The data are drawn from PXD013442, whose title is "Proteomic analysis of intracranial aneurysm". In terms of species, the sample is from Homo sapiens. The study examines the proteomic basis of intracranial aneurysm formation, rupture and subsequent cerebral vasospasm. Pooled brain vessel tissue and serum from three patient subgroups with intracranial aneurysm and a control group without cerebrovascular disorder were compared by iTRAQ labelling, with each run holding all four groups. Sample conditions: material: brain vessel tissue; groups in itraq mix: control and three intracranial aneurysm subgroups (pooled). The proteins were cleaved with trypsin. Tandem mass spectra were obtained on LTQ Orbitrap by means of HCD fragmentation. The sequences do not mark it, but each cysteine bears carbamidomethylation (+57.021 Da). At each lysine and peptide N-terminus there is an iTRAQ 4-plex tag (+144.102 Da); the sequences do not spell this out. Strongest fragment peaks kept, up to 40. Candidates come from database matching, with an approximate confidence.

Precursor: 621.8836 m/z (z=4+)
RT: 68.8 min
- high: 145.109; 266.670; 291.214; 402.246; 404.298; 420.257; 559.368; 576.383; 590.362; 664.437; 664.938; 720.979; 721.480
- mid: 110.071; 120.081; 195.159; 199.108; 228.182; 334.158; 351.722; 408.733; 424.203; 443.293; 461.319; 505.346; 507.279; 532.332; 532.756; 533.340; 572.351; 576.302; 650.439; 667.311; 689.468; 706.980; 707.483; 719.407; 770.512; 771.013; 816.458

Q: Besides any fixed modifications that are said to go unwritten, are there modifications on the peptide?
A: Modifications to report: none.

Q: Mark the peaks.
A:
- 291.214: y1
- 590.362: y4
- 402.246: y2-18
- 266.670: b2^2+
- 420.257: y2
- 664.938: b8^2+ M+1
- 721.480: b9^2+ M+1
- 664.437: b8^2+
- 720.979: b9^2+
- 559.368: b6^2+
- 145.109: tag ion
- 816.458: y6
- 771.013: b10^2+ M+1
- 719.407: y5
- 770.512: b10^2+
- 408.733: y6^2+
- 443.293: b8^3+
- 533.340: y3
- 572.351: y4-18
- 532.332: b2

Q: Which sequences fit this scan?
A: KDTVIKPLLVEPEGLEK, probability 99%

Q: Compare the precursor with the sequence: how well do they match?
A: The error is -0.4 ppm, given a calculated m/z of 621.8838.

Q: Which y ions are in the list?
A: y1, y2, y3, y4, y5 and y6.

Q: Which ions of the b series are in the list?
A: b2, b6, b8, b9 and b10.

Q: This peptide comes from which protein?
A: Alpha-2-macroglobulin (A2M, P01023), residues 896 to 912.